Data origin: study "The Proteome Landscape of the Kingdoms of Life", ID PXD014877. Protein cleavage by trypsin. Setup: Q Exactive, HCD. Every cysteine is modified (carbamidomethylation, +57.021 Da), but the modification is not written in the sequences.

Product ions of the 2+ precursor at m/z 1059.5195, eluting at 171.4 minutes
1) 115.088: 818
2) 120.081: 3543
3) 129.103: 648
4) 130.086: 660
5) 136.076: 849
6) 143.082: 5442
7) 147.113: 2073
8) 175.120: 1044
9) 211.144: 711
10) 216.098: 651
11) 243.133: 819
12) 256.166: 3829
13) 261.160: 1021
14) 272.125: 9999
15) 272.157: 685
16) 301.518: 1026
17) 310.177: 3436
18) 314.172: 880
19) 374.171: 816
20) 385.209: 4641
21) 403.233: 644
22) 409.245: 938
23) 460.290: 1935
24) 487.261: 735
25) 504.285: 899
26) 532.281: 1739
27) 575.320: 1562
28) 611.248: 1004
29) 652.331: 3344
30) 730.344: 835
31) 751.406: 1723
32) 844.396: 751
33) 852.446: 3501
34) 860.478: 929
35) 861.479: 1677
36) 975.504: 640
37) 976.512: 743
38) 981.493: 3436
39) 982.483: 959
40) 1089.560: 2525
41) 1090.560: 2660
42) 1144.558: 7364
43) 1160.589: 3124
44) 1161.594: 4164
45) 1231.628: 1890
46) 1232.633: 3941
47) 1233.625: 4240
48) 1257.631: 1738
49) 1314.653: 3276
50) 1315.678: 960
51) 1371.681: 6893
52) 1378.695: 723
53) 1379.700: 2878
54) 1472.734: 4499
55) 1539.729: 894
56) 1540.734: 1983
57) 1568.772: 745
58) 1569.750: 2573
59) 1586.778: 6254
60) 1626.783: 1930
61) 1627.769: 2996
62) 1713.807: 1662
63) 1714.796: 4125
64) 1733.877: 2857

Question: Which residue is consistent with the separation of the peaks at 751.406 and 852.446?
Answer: The distance between the peaks is 101.040, which fits the residue mass of threonine (T), 101.048.

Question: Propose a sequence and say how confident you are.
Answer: AAELFNTGGLYETVNEVYK [99%]

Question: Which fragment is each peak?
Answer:
147.113	y_1
310.177	y_2
409.245	y_3
652.331	y_5
751.406	y_6
852.446	y_7
981.493	y_8
1144.558	y_9
1257.631	y_10
1314.653	y_11
1371.681	y_12
1472.734	y_13
1586.778	y_14
143.082	b_2
272.125	b_3
385.209	b_4
532.281	b_5
129.103	y_1-H2O
130.086	y_1-NH3
1568.772	y_14-H2O
1569.750	y_14-NH3
730.344	b_7-NH3
844.396	b_9-NH3
115.088	a_2
504.285	a_5
216.098	NT internal
243.133	EL internal
261.160	LF internal
314.172	AEL internal
120.081	F immonium
136.076	Y immonium

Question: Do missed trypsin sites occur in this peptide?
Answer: None present.